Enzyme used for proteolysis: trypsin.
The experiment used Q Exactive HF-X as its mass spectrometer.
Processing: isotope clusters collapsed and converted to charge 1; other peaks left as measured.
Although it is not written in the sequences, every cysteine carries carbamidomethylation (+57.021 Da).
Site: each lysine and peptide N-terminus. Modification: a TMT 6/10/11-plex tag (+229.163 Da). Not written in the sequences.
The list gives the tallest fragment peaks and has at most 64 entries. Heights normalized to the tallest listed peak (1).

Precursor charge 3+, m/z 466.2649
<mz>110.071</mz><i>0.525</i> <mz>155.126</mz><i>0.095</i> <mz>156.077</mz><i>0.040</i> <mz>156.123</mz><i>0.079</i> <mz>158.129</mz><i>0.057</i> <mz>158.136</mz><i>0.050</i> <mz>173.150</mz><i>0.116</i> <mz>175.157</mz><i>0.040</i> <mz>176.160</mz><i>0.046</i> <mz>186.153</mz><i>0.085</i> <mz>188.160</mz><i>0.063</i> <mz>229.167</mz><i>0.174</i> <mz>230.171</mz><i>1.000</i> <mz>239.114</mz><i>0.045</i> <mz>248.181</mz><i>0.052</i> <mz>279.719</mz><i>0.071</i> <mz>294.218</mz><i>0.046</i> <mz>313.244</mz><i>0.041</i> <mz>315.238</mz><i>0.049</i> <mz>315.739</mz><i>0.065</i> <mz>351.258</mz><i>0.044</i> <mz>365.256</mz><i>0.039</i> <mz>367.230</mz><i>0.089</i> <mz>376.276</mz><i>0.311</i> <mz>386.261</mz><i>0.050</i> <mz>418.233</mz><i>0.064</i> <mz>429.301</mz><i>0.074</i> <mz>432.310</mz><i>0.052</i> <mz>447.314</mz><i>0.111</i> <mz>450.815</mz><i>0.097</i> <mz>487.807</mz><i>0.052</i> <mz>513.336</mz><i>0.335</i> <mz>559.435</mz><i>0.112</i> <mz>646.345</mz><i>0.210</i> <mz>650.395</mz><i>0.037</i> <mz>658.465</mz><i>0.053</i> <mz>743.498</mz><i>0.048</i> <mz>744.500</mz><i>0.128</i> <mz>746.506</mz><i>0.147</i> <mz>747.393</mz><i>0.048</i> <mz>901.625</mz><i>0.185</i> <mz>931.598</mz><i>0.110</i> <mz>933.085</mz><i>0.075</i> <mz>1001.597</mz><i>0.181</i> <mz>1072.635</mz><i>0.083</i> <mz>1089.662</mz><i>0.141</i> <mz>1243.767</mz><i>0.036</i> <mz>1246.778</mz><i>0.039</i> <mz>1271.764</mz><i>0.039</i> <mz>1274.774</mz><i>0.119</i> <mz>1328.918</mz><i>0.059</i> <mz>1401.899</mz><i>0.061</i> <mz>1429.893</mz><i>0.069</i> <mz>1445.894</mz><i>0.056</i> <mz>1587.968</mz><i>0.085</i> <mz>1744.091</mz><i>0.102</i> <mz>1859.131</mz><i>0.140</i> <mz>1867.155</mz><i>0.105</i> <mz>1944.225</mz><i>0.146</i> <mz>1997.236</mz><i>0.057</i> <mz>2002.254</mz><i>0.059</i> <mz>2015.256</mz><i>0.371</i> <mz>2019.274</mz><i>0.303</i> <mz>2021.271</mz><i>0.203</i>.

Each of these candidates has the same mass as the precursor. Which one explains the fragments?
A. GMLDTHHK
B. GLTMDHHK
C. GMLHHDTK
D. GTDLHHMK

A: GMLDTHHK. Series b and y, matched ions: 6 for A, 4 for B, 2 for C and 1 for D.

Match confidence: 99%
Fragment ions: 110.071 -> imm(H), 230.171 -> tag ion, 376.276 -> y1+, 418.233 -> b2+, 513.336 -> y2+, 646.345 -> b4+, 650.395 -> y3+, 747.393 -> b5+